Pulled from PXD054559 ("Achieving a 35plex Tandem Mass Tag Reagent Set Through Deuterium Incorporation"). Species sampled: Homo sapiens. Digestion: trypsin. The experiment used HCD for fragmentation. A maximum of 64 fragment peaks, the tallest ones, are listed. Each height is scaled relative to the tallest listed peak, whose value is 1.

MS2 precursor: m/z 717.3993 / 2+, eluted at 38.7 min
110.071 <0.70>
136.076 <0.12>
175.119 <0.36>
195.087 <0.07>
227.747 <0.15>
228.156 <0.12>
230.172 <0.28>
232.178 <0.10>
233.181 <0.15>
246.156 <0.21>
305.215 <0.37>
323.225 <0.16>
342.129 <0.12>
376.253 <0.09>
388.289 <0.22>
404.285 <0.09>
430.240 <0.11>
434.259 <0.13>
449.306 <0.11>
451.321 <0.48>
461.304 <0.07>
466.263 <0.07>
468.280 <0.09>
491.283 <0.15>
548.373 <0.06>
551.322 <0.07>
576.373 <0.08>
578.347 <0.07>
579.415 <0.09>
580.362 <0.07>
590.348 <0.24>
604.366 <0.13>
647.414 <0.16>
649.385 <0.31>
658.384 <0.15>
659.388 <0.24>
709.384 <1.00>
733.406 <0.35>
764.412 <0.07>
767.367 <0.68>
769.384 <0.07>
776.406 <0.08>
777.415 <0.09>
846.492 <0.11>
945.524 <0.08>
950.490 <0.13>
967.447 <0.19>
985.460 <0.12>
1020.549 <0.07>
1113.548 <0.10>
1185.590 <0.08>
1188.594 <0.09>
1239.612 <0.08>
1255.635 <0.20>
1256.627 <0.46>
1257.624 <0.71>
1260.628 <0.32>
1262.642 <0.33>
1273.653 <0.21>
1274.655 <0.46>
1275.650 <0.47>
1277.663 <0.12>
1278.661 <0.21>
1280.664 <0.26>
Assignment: (+304.21)-GEVADLELQR 0.90
Chemical formula: C55[13C]7H105N15[15N]2O21
Theoretical neutral mass: 1432.7846 Da
Matched intensity: 10%
Source protein: Rootletin (CROCC, Q5TZA2)
Protein's organism: Homo sapiens
Precursor neutral mass: 1432.784 Da
Order not fixed by the main ion series: G1-E2, A4-D5, L6-Q9
Fragment matches: 175.12 y1; 305.22 cleaved tag; 491.28 b2; 590.35 b3; 658.38 y5; 776.41 b5